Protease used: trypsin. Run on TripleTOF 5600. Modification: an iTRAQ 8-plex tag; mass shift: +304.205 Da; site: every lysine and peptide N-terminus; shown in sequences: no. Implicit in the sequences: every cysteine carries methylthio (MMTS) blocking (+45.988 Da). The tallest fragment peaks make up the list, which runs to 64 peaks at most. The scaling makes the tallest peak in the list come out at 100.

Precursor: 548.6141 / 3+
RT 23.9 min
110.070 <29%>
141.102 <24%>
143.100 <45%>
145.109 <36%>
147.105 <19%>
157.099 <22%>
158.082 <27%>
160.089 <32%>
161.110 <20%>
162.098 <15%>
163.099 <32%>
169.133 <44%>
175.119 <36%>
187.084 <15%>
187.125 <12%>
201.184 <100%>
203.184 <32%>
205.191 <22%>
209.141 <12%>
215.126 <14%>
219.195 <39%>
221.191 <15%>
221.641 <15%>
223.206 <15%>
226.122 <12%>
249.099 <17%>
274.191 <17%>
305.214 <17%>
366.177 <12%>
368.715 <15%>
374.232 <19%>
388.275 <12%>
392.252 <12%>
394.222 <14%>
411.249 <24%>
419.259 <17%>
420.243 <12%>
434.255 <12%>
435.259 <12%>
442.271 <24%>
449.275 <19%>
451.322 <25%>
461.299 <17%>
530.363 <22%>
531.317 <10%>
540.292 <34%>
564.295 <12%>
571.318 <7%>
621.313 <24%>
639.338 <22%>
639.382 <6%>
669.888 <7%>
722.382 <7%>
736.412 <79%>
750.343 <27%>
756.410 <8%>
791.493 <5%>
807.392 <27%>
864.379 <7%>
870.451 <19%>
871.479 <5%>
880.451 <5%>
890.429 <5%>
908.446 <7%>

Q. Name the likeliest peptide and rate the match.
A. SGDGEGTPVEHVR (confidence 0.99)

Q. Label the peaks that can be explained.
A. {"H immonium": 110.070, "y1": 175.119, "y2": 274.191, "tag ion": 305.214, "VEH internal": 366.177, "y6^2+": 368.715, "b1": 392.252, "y3-17": 394.222, "y3": 411.249, "b2": 449.275, "y4": 540.292, "b3": 564.295, "b4": 621.313, "y6": 736.412, "b5": 750.343, "b6": 807.392, "b7-18": 890.429, "b7": 908.446}

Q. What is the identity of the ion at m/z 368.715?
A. At m/z 368.715: y6^2+, corresponding to the last 6 residues (PVEHVR), charge 2+.

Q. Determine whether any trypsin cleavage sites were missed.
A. Zero missed sites.